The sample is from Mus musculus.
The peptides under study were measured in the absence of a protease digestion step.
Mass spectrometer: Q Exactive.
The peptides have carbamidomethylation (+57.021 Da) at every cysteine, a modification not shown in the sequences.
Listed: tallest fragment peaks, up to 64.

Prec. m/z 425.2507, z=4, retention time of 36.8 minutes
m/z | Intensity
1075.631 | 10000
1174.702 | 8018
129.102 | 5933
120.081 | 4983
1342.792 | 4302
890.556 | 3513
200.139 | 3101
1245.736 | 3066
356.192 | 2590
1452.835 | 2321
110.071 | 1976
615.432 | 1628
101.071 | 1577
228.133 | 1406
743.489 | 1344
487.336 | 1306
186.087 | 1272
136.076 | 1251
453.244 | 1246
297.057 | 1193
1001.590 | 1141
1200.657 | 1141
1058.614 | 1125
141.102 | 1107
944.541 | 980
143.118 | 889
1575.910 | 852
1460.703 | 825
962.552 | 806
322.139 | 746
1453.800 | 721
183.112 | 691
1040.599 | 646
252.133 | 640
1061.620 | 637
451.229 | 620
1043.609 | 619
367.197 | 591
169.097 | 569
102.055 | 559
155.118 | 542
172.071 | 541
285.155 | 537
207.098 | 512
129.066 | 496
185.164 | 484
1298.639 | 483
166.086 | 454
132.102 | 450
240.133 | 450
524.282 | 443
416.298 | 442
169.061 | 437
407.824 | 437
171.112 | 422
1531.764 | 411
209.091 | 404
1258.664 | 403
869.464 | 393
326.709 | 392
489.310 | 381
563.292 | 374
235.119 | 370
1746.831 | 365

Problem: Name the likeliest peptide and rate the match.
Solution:
1. NIQPAVGQFQKARKL (prob. 99%)

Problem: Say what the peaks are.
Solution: 132.102 = y1+ | 416.298 = y3+ | 487.336 = y4+ | 615.432 = y5+ | 743.489 = y6+ | 890.556 = y7+ | 1075.631 = y9+ | 1174.702 = y10+ | 1245.736 = y11+ | 1342.792 = y12+ | 228.133 = b2+ | 356.192 = b3+ | 453.244 = b4+ | 524.282 = b5+ | 1001.590 = y8-NH3+ | 1058.614 = y9-NH3+ | 200.139 = a2+ | 141.102 = int PA-CO | 143.118 = int AV-CO | 169.097 = int PA | 171.112 = int AV | 186.087 = int GQ | 285.155 = int VGQ | 101.071 = imm Q | 120.081 = imm F

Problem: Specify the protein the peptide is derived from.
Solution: Carboxylic ester hydrolase (Ces2g, E9PV38), residues 522 to 536.

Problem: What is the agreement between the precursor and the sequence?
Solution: The computed m/z is 425.2507; the error is therefore 0.0 ppm.

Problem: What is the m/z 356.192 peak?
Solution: The peak at m/z 356.192 is the ion b3+, which here means the first 3 residues (NIQ), charge 1+.

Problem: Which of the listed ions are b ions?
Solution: b2, b3, b4 and b5.